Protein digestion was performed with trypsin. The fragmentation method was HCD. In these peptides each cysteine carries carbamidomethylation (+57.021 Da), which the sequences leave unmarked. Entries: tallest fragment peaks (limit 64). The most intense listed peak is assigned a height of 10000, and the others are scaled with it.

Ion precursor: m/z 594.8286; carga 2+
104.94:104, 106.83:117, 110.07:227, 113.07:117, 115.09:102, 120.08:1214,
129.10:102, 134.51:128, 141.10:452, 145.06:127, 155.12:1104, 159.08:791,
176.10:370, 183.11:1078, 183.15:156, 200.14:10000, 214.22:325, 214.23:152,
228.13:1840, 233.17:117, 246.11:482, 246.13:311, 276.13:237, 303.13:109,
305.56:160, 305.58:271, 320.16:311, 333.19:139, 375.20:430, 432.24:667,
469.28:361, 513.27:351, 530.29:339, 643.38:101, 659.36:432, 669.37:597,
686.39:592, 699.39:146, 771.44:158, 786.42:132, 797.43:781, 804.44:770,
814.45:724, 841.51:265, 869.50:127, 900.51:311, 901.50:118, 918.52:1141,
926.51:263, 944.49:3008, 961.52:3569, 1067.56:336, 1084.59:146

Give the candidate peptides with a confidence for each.
NIFQRPLGSR[+0.9840]
Estimated confidence: 0.90

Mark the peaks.
200.14 (a2), 961.52 (y8), 944.49 (y8-NH3), 228.13 (b2), 120.08 (immonium F), 159.08 (y1-NH3), 797.43 (y7-NH3), 814.45 (y7), 432.24 (internal-FQR), 669.37 (y6-NH3), 686.39 (y6), 246.11 (y2-NH3), 659.36 (b5), 375.20 (b3), 176.10 (y1), 513.27 (y5-NH3), 530.29 (y5), 320.16 (y3), 841.51 (a7), 926.51 (b8), 276.13 (internal-FQ), 145.06 (internal-GS), 869.50 (b7), 303.13 (y3-NH3)

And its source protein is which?
Collagen alpha-3(VI) chain (Col6a3, E9PWQ3), residues 1319 to 1328.

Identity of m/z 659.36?
The peak at m/z 659.36 belongs to b5, i.e. the first 5 residues (NIFQR), charge 1+.

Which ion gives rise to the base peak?
That peak, m/z 200.14, is a2: the first 2 residues (NI), charge 1+, minus CO.